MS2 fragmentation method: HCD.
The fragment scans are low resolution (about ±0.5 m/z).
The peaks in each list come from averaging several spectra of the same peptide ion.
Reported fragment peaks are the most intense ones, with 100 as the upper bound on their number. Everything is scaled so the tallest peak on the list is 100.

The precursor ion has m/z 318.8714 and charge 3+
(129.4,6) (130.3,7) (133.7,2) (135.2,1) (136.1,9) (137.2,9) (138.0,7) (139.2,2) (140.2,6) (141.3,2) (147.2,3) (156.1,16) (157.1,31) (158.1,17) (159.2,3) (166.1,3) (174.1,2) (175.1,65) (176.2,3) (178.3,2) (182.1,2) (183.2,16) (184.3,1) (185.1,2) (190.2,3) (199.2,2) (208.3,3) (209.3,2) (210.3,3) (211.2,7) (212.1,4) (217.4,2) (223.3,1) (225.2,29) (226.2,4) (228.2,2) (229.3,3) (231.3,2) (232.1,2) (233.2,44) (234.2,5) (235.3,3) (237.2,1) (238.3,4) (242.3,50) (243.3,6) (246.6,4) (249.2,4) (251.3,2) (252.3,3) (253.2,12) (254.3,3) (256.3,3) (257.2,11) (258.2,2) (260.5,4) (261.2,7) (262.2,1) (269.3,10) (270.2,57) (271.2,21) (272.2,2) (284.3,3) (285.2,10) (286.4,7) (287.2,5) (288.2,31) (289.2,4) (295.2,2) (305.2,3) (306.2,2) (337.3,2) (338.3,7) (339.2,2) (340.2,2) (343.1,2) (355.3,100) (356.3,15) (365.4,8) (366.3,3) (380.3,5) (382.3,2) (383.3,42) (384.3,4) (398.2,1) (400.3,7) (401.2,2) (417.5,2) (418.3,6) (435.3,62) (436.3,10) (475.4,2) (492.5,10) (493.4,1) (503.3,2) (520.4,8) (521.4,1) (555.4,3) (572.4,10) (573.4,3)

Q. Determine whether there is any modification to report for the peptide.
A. No modifications to list.

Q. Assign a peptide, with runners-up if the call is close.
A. RLIHFIR
Assignment confidence: good

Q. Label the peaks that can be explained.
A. 175.1 y1 | 288.2 y2 | 435.3 y3 | 572.4 y4 | 270.2 b2 | 383.3 b3 | 520.4 b4 | 157.1 y1-H2O | 253.2 b2-NH3 | 242.3 a2 | 355.3 a3 | 384.3 b3 13C | 436.3 y3 13C | 521.4 b4 13C | 573.4 y4 13C

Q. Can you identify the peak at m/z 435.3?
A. m/z 435.3 corresponds to y3, i.e. the last 3 residues (FIR), charge 1+.

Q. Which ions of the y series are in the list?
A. y1, y2, y3 and y4.